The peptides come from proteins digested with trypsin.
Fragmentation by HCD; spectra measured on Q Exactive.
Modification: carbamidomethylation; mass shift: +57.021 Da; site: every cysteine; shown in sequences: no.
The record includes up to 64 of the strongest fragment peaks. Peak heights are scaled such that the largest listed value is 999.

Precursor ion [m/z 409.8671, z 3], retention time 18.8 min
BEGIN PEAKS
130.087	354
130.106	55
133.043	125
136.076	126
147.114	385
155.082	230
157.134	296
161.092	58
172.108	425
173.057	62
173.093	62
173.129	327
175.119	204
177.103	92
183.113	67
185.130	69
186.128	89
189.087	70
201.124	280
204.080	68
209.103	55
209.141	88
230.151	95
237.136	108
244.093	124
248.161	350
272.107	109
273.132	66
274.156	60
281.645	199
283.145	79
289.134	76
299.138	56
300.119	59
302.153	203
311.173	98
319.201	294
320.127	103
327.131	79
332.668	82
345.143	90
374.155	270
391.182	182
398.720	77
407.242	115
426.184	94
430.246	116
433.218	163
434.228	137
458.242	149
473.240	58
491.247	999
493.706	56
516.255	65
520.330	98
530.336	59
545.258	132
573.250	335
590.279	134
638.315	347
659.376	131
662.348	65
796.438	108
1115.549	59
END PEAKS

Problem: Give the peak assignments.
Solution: 491.247 [y5], 147.114 [y1], 130.087 [y1-NH3], 248.161 [y2], 638.315 [y6], 573.250 [b5-NH3], 319.201 [y3], 155.082 [int. PG], 302.153 [int. PGF], 434.228 [y4], 590.279 [b5], 133.043 [a1], 244.093 [int. GDA], 430.246 [int. KPGF], 272.107 [b2-NH3], 320.127 [int. FGD], 230.151 [y2-H2O], 426.184 [b4-NH3], 345.143 [int. GDAT], 289.134 [b2], 173.057 [int. GD], 173.093 [int. AT], 473.240 [y5-H2O], 209.103 [y4-NH3++]

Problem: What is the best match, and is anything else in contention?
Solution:
1) CKPGFFGDATK, 0.99